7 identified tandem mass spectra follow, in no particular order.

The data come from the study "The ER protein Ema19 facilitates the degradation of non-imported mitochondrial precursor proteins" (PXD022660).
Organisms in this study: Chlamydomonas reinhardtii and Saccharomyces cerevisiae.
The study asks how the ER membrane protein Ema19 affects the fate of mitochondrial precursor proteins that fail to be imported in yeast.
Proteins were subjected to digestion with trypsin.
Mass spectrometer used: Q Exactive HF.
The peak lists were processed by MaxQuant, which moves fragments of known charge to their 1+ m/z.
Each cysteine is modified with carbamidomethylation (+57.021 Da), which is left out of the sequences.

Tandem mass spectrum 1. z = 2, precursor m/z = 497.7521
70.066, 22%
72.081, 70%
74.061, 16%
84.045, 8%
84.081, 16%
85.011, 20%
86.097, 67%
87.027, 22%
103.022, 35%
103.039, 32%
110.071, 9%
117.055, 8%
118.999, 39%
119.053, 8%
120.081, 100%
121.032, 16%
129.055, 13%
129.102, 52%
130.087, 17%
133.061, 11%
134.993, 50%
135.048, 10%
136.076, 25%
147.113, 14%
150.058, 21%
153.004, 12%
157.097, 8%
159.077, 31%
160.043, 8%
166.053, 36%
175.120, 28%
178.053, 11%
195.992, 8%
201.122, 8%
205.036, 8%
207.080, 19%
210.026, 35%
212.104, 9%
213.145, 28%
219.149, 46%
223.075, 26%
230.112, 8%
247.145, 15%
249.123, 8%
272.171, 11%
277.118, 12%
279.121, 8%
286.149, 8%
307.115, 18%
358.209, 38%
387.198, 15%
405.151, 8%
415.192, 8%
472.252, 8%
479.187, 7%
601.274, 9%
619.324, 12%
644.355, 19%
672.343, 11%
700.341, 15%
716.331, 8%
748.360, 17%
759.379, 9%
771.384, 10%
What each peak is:
ion	m/z
imm(P)	70.066
imm(V)	72.081
imm(E-H2O)	84.045
imm(K-NH3)	84.081
imm(F)	120.081
y1-H2O	129.102
y1-NH3	130.087
y1	147.113
a2	219.149
b2	247.145
y3	358.209
y4	472.252
y5	619.324
b6-H2O	716.331
y6	748.360
What it could be: {"VFEFNPNK": 0.99}
Modifications: none | Error: -2.3 ppm | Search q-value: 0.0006 | Taxon: Saccharomyces cerevisiae

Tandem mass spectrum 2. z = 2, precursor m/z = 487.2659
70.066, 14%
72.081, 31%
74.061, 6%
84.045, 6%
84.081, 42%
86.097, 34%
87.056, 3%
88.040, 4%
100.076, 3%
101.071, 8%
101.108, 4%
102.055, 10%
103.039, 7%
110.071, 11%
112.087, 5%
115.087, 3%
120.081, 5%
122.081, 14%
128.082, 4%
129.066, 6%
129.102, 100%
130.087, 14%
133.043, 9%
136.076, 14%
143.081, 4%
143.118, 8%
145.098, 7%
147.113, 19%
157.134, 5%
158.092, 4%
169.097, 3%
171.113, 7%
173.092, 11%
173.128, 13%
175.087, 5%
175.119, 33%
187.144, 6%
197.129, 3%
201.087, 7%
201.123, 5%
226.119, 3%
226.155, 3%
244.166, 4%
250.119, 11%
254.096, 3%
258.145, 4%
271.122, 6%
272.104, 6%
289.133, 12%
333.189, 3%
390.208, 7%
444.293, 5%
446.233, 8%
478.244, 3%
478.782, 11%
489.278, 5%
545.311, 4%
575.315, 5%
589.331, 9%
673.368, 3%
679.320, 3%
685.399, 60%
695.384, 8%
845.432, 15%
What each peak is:
ion	m/z
imm(P)	70.066
imm(V)	72.081
imm(K-NH3)	84.081
imm(L/I)	86.097
imm(N)	87.056
a1	101.108
imm(R-NH3)	112.087
imm(C(cam))	133.043
y1-NH3	158.092
y1	175.119
b2-H2O	271.122
b2-NH3	272.104
b2	289.133
y4	489.278
y6	685.399
y7	845.432
What it could be: {"KCPVSNLR": 0.98}
Modifications: only the fixed ones | Error: -0.2 ppm | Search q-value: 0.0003 | Taxon: Saccharomyces cerevisiae

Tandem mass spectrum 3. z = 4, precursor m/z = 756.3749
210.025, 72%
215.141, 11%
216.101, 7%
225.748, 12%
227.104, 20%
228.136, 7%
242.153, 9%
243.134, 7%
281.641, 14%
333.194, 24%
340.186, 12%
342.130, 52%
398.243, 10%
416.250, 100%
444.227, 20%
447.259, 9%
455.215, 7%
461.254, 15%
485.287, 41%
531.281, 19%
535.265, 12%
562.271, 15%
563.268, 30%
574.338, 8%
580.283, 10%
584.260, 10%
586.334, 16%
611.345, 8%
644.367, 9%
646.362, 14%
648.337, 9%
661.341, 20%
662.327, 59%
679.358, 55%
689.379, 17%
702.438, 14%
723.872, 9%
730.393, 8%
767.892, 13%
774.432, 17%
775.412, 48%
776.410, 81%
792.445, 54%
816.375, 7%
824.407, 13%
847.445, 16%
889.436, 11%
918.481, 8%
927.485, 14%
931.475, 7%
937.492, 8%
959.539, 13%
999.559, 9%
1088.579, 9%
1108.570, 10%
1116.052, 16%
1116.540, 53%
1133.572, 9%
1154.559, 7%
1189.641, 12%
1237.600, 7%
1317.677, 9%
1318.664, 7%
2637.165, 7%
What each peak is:
ion	m/z
internal LE-CO	215.141
b2	216.101
internal PE	227.104
internal NL	228.136
internal IQ	242.153
internal LE	243.134
b5-H2O^2	281.641
y2	333.194
b6^2	340.186
internal PED	342.130
y6^2	416.250
y3-NH3	444.227
internal IPED	455.215
y3	461.254
b5-H2O	562.271
b5-NH3	563.268
y4	574.338
b5	580.283
internal PEDLE	584.260
b6-H2O	661.341
b6-NH3	662.327
b6	679.358
y5	702.438
y11^2	723.872
b7-H2O	774.432
b7-NH3	775.412
b7	792.445
y13^2	824.407
y7	959.539
y8	1088.579
y18^2	1116.052
b10-NH3	1116.540
b10	1133.572
y9	1189.641
y10	1317.677
What it could be: {"QSNLHVIPEDLENSEQTEQEKIQWK": 0.99}
Modifications: none | Error: +0.8 ppm | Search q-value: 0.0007 | Taxon: Saccharomyces cerevisiae

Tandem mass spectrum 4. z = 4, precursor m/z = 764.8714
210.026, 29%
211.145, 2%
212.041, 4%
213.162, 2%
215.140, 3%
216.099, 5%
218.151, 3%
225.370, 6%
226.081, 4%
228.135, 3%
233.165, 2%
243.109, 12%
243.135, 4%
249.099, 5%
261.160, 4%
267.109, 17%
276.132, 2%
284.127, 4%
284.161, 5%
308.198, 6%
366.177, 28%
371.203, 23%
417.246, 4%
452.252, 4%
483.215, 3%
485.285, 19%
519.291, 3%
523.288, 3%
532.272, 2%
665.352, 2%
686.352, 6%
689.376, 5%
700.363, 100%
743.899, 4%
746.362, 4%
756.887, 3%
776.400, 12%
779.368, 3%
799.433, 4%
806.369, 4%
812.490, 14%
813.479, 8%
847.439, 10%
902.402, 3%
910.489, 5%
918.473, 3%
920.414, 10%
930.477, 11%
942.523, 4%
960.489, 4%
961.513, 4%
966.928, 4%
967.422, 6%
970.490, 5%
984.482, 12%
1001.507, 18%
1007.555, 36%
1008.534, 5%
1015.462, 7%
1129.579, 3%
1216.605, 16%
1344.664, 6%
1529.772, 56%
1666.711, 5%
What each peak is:
ion	m/z
y2	218.151
b2-H2O	249.099
b2	267.109
internal PAD	284.127
internal SVP	284.161
internal PPI	308.198
b3	366.177
y4	417.246
y5	532.272
y7	700.363
b7	806.369
b8-H2O	902.402
b8	920.414
b17-H2O^2	966.928
b17-NH3^2	967.422
y10	1007.555
What it could be: {"EHVPDDINLDEEEEAKSVPPIPADQAAK": 0.90}
Modifications: none | Error: -1.9 ppm | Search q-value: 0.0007 | Taxon: Saccharomyces cerevisiae

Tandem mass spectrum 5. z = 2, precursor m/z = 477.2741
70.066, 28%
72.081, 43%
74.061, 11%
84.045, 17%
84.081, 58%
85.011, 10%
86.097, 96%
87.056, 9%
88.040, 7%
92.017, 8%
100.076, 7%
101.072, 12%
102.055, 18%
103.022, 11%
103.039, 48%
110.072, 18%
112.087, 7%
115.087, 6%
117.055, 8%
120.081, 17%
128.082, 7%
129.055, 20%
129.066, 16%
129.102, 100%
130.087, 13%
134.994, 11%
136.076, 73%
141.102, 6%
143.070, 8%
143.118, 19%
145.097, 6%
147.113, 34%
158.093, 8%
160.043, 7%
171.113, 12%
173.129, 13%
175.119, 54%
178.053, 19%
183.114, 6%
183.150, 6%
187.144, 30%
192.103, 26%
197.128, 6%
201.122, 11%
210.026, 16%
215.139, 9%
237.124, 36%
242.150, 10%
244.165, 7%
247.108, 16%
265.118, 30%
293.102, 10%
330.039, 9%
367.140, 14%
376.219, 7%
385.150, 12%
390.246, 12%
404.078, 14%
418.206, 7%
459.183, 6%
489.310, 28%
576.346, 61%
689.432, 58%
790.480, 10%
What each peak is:
ion	m/z
imm(V)	72.081
imm(T)	74.061
imm(K-NH3)	84.081
imm(L/I)	86.097
imm(R-NH3)	112.087
imm(Y)	136.076
y1-NH3	158.093
y1	175.119
a2	237.124
b2-H2O	247.108
b2	265.118
y3	390.246
y4	489.310
y5	576.346
y6	689.432
y7	790.480
What it could be: {"YTISVSKR": 0.99}
Modifications: none | Error: -0.6 ppm | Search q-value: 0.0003 | Taxon: Saccharomyces cerevisiae

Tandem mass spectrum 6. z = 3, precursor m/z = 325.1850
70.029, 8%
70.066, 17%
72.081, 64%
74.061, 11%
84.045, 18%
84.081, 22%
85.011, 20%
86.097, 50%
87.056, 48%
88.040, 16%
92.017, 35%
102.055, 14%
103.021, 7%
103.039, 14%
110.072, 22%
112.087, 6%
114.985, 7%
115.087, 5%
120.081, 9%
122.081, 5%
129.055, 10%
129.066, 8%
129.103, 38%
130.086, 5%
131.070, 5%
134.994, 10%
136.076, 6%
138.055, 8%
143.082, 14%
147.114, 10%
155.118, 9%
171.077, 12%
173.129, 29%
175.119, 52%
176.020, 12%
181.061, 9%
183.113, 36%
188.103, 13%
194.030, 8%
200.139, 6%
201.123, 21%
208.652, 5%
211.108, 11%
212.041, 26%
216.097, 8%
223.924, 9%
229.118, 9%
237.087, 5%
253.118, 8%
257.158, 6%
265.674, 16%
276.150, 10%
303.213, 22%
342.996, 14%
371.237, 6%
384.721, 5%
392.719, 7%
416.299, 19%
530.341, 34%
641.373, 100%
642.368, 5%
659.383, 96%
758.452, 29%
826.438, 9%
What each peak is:
ion	m/z
imm(V)	72.081
imm(T)	74.061
imm(E-H2O)	84.045
imm(K-NH3)	84.081
imm(L/I)	86.097
a1	87.056
imm(E)	102.055
imm(R-NH3)	112.087
internal TV-CO	173.129
y1	175.119
internal TV-H2O	183.113
a2	188.103
y3-NH3^2	200.139
internal TV	201.123
y3^2	208.652
internal VE-H2O	211.108
b2	216.097
internal VE	229.118
y4-NH3^2	257.158
y4^2	265.674
y2	303.213
y3	416.299
y4	530.341
y5-H2O	641.373
y5	659.383
y6	758.452
What it could be: {"NTVENLKR": 0.99}
Modifications: none | Error: -2.1 ppm | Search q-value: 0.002 | Taxon: Saccharomyces cerevisiae

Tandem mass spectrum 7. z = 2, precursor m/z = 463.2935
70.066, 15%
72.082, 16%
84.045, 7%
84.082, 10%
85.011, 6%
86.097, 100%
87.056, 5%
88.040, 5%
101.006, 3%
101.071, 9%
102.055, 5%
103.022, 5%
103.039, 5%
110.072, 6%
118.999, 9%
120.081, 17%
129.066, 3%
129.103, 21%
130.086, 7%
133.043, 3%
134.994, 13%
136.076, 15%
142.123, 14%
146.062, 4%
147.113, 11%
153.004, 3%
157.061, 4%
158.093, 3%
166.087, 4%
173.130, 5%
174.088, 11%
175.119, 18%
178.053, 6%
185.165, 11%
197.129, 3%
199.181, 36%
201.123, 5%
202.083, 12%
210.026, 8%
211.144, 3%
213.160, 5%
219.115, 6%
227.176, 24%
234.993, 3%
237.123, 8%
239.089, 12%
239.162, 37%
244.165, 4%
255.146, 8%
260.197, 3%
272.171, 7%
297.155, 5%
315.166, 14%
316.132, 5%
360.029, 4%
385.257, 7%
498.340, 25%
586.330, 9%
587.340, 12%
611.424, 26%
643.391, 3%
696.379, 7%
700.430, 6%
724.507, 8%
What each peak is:
ion	m/z
imm(P)	70.066
imm(L/I)	86.097
a1	87.056
y1-NH3	158.093
a2	174.088
y1	175.119
b2	202.083
y2-NH3	255.146
y2	272.171
b3-H2O	297.155
b3	315.166
y3	385.257
y4	498.340
y5	611.424
y6	724.507
What it could be: {"NSLILLPR": 0.99}
Modifications: none | Error: -3.5 ppm | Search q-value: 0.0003 | Taxon: Saccharomyces cerevisiae